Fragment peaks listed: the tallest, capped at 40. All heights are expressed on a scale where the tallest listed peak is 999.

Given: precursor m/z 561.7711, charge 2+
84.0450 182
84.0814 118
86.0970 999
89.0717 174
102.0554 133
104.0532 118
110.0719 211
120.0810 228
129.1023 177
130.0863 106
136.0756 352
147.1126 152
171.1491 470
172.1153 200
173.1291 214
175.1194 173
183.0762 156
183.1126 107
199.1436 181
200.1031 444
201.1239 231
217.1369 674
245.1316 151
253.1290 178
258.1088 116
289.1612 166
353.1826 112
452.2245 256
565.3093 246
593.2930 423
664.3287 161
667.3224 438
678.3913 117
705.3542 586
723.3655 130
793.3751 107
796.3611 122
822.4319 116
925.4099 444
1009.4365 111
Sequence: LSEEAPSFDK (prob. 99%)
Mods: none | Precursor error: +3.2 ppm | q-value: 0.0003 | Precursor neutral mass: 1121.528 Da | Order not shown by the fragments: P6-D9
Explained peaks:
- Imm-L/I, 86.0970
- y5, 593.2930
- b2, 201.1239
- Imm-F, 120.0810
- a2, 173.1291
- Imm-E-H2O, 84.0450
- y1-H2O, 129.1023
- y6, 664.3287
- y1, 147.1126
- Imm-E, 102.0554
- Imm-K-NH3, 84.0814
- y9, 1009.4365
- y7, 793.3751
- b2-H2O, 183.1126
- y1-NH3, 130.0863

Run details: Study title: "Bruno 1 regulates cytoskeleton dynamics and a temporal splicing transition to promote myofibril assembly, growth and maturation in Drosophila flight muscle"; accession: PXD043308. Organism: Drosophila melanogaster. Sample conditions: material: flight muscle. The digesting enzyme was trypsin. The instrument was Q Exactive HF, and the fragmentation method was HCD.